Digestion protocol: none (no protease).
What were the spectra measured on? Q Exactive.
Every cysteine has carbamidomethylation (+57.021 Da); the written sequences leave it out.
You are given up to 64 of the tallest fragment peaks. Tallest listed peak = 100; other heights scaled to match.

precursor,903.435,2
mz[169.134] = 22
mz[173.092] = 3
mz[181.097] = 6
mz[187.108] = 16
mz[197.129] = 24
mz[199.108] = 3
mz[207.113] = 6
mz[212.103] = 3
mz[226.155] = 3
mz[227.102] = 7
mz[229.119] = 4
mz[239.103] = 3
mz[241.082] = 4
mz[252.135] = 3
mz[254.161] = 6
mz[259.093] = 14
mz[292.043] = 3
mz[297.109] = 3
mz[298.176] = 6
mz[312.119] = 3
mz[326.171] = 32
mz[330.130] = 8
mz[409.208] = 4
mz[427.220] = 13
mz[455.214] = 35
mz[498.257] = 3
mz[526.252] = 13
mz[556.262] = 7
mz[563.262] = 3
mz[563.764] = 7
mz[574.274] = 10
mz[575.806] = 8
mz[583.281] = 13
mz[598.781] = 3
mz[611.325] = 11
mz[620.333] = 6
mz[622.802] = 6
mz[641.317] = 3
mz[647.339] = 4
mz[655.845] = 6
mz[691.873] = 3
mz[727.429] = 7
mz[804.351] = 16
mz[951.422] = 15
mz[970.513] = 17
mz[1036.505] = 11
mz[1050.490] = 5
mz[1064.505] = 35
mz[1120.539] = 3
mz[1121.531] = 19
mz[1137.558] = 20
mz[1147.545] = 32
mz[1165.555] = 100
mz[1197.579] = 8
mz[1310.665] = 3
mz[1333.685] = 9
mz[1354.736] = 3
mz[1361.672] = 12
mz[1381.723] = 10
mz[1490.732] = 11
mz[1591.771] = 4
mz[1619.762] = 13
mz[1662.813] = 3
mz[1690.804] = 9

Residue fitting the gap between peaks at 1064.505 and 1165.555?
The observed gap, 101.050, agrees with the residue mass of threonine (T), 101.048.

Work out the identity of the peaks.
* 187.108 = y2
* 641.317 = y6
* 254.161 = b2
* 804.351 = b6
* 951.422 = b7
* 1064.505 = b8
* 1165.555 = b9
* 583.281 = b9++
* 1361.672 = b11
* 1619.762 = b13
* 1690.804 = b14
* 526.252 = y5-H2O
* 1147.545 = b9-H2O
* 574.274 = b9-H2O++
* 622.802 = b10-H2O++
* 1036.505 = a8
* 1137.558 = a9
* 1333.685 = a11
* 1591.771 = a13
* 1662.813 = a14
* 169.134 = internal-PV-CO
* 181.097 = internal-TP-H2O
* 197.129 = internal-PV
* 199.108 = internal-TP
* 227.102 = internal-PE
* 229.119 = internal-VE
* 241.082 = internal-EE-H2O
* 259.093 = internal-EE
* 298.176 = internal-TPV
* 312.119 = internal-EEA-H2O
* 326.171 = internal-PVE
* 330.130 = internal-EEA
* 427.220 = internal-TPVE
* 455.214 = internal-PVEE

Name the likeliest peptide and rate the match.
{"RPEEYEFLTPVEEAP": "99%"}

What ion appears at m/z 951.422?
m/z 951.422 represents b7, namely the first 7 residues (RPEEYEF), charge 1+.